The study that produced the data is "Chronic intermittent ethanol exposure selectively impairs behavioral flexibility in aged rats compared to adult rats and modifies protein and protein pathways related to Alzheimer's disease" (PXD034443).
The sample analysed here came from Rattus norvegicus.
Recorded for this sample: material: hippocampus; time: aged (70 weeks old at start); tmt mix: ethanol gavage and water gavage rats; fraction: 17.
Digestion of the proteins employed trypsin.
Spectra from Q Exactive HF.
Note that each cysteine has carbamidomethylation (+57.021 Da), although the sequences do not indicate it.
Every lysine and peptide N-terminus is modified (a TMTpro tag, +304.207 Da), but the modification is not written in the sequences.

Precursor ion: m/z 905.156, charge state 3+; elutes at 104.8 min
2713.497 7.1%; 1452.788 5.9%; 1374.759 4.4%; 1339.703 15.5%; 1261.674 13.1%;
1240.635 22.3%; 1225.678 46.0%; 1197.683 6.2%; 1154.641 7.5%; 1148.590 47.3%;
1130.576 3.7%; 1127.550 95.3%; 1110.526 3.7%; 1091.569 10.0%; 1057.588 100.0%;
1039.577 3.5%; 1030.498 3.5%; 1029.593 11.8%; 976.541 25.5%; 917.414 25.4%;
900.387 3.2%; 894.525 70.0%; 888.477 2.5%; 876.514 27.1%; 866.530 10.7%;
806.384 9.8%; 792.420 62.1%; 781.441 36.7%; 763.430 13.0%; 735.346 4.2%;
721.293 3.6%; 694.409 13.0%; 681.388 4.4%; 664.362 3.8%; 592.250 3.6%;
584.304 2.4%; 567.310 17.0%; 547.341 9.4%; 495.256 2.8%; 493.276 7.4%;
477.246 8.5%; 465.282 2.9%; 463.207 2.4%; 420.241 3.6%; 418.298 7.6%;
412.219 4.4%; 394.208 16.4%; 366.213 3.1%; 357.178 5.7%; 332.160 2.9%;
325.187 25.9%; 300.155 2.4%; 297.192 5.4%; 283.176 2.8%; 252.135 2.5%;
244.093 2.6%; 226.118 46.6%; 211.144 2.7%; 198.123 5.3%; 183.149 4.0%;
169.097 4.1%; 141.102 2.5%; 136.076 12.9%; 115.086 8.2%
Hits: {"DFPQLADGLLVIPLPVEEQCR": "confident, 99%"}
Formula: C116[13C]7H198N28[15N]2O36S | Monoisotopic mass: 2712.4481 Da | Matched intensity: 41% | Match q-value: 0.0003 | Observed mass: 2712.446 Da | Residues whose order the peaks leave open: L5-A6, P15-V16, Q19-R21
Fragment ions: 1127.550 [y(9)], 792.420 [b(4)], 1148.590 [b(8)], 976.541 [b(6)], 917.414 [y(7)], 1240.635 [y(10)], 567.310 [b(2)], 1339.703 [y(11)], 1261.674 [b(9)], 1091.569 [b(7)], 1452.788 [y(12)], 357.178 [int(LADG)], 1374.759 [b(10)], 664.362 [b(3)], 1110.526 [y(9)-NH3], 1130.576 [b(8)-H2O], 721.293 [y(5)], 420.241 [b(1)], 592.250 [y(4)], 1030.498 [y(8)], 900.387 [y(7)-NH3], 244.093 [int(ADG)], 888.477 [b(5)-NH3], 300.155 [int(LAD)], 463.207 [y(3)]